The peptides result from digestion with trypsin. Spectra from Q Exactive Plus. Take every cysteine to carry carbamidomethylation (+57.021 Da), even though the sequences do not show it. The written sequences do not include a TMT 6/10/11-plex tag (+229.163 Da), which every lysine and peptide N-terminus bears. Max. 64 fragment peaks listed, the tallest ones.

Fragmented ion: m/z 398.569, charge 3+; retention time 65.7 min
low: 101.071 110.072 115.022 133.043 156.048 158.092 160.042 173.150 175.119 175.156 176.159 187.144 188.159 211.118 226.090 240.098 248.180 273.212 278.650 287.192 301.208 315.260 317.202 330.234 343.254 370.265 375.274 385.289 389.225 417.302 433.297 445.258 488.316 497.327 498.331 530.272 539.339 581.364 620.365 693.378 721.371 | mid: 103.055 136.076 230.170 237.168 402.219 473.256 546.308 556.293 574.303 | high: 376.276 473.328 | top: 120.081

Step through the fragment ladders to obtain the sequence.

In neutral form, the 3+ precursor at m/z 398.569 has a mass of 1192.685 Da.

b ladder, starting at 1.007 for a proton, read from the N-terminus:
b1 287.192: +286.185 = G with the terminal +229.16
b2 402.219: +115.027 = D
b3 473.256: +71.037 = A
b4 574.303: +101.047 = T
b5 721.371: +147.068 = F
Interval from the last b ion to the full peptide (MH+ less H2O): 454.31 = possibly K(+229.16) + P (order not shown)

Together the steps give GDATF{454.31}, with each open stretch written as its mass.

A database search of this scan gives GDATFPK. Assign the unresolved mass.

The gap of 454.31 is PK[TMT6plex], calculated 454.311.
The peptide's calculated mass is 1192.686 Da.

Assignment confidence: 98%
Peak identities:
F immonium: 120.081
whole tag: 230.170
y2++: 237.168
b1+: 287.192
y1+: 376.276
b2+: 402.219
a3+: 445.258
b3+: 473.256
y2+: 473.328
a4+: 546.308
b4-H2O+: 556.293
b4+: 574.303
a5+: 693.378
b5+: 721.371